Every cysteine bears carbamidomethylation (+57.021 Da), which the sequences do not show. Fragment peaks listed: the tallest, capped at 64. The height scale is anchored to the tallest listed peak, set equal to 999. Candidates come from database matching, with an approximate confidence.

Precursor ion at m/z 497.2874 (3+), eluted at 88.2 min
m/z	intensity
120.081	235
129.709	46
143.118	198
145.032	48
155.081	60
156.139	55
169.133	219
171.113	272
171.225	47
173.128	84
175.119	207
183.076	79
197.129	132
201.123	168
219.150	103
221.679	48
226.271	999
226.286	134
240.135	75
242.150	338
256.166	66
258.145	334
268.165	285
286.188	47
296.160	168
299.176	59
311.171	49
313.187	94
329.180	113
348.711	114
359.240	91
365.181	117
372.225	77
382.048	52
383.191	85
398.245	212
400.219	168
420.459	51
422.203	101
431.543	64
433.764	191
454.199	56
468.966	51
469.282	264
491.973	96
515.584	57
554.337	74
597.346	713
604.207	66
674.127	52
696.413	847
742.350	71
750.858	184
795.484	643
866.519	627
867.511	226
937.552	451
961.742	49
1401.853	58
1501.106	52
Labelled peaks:
* 175.119 = y1
* 359.240 = y3
* 597.346 = y5
* 299.176 = y5^2
* 696.413 = y6
* 348.711 = y6^2
* 795.484 = y7
* 398.245 = y7^2
* 866.519 = y8
* 433.764 = y8^2
* 937.552 = y9
* 469.282 = y9^2
* 554.337 = y11^2
* 183.076 = b2
* 296.160 = b3
* 383.191 = b4
* 365.181 = b4-H2O
* 422.203 = b5-H2O
* 155.081 = a2
* 268.165 = a3
* 143.118 = internal GL-CO
* 171.113 = internal GL
* 173.128 = internal IS-CO
* 201.123 = internal IS
* 240.135 = internal ISG-H2O
* 242.150 = internal GLA
* 256.166 = internal LAA
* 258.145 = internal ISG
* 313.187 = internal GLAA
* 329.180 = internal AISG
First choice: (pyro)-EAISGLAAVVTHLAR
Probability correct: 0.75
Neutral mass: 1488.840 Da

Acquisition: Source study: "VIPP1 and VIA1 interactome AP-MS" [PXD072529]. Species in the dataset: Synechocystis sp. PCC 6803 and Chlamydomonas reinhardtii. The sample: extract: co-immunoprecipitation eluate, in-gel trypsin digest. The peptides result from digestion with trypsin. MS2 fragmentation method: HCD.